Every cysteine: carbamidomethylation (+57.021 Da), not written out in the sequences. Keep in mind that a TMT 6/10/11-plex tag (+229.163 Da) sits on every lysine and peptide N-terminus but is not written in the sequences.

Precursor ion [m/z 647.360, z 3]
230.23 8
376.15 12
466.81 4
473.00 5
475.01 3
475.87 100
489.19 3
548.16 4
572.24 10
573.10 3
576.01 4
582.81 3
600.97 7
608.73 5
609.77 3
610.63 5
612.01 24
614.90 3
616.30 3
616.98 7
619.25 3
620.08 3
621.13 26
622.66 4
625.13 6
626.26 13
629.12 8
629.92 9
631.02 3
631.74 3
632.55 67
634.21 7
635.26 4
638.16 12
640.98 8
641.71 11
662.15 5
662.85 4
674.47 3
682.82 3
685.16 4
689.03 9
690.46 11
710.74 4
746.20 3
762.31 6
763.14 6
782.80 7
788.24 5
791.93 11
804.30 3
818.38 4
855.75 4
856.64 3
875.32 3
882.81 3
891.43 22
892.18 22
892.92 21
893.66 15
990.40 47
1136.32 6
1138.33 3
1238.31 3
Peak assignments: 376.15 [y1 +K], 475.87 [y6²⁺], 626.26 [y9²⁺ +VSD], 682.82 [y10²⁺ +I], 689.03 [b4], 788.24 [b5 +V], 875.32 [b6 +S], 990.40 [b7 +D], 782.80 [b12²⁺], 572.24 [y3-NH3], 548.16 [a3], 641.71 [p-H2O³⁺], 573.10 [y3-NH3 13C]
What it could be: {"GECIVSDFTIGRK": "99%"}
PTMs: only the fixed ones
Calculated mass: 1939.0603 Da
Matched intensity: 35%
Species: Mus musculus
Neutral mass: 1939.058 Da
Order not shown by the fragments: G1-C3, F8-R12

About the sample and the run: Organism of origin: Mus musculus. Protein digestion was performed with trypsin. The peptide ions were fragmented by CID. The fragment scans are low resolution (about ±0.5 m/z).